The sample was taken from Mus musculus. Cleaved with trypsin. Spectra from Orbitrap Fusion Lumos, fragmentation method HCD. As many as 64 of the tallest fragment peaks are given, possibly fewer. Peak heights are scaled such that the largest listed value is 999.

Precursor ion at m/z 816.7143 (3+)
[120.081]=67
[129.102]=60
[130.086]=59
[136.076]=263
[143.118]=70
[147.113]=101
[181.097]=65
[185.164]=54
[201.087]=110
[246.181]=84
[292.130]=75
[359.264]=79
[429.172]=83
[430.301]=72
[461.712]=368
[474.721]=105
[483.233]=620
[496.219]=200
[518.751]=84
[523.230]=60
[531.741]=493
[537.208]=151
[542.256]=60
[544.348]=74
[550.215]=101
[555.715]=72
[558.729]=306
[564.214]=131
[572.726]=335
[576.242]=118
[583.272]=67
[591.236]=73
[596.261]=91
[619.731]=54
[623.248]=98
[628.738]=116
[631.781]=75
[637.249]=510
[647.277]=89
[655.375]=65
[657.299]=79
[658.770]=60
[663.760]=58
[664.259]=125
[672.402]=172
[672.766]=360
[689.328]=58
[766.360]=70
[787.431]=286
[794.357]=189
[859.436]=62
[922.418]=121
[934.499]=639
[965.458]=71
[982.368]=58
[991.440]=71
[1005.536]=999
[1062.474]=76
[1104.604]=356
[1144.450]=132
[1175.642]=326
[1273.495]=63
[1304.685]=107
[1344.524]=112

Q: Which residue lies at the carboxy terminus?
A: That is lysine (K).

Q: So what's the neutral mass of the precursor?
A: 2447.121 Da = 3 × (m/z − 1.00728).

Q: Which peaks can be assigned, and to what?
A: 147.113 = y1+ +K, 246.181 = y2+ +V, 359.264 = y3+ +L, 430.301 = y4+ +A, 544.348 = y5+ +N, 672.402 = y6+ +Q, 787.431 = y7+ +D, 934.499 = y8+ +F, 1005.536 = y9+ +A, 1104.604 = y10+ +V, 1175.642 = y11+ +A, 1304.685 = y12+ +E, 292.130 = b2+ +YQ, 657.299 = b5+ +DHL, 794.357 = b6+ +H, 922.418 = b7+ +Q, 461.712 = b7++, 537.208 = b8++ +C(+47.98), 1144.450 = b9+ +A, 572.726 = b9++, 1273.495 = b10+ +E, 637.249 = b10++, 1344.524 = b11+ +A, 672.766 = b11++, 129.102 = y1-H2O+, 130.086 = y1-NH3+, 655.375 = y6-NH3+, 564.214 = b9-NH3++, 628.738 = b10-NH3++, 663.760 = b11-H2O++, 664.259 = b11-NH3++, 766.360 = a6+, 201.087 = internal AE, 429.172 = internal DQNA, 120.081 = imm(F), 136.076 = imm(Y)

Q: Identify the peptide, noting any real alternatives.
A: YQDHLHQC(+47.98)AEAVAFDQNALVK, probability 90%

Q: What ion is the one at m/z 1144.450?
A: m/z 1144.450: b9+, the first 9 residues (YQDHLHQCA), charge 1+.

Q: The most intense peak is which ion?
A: Ion: y9+. m/z: 1005.536. Corresponds to the last 9 residues (AFDQNALVK), charge 1+.

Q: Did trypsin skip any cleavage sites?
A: No site was missed.

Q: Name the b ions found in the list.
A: b2, b5, b6, b7, b8, b9, b10 and b11.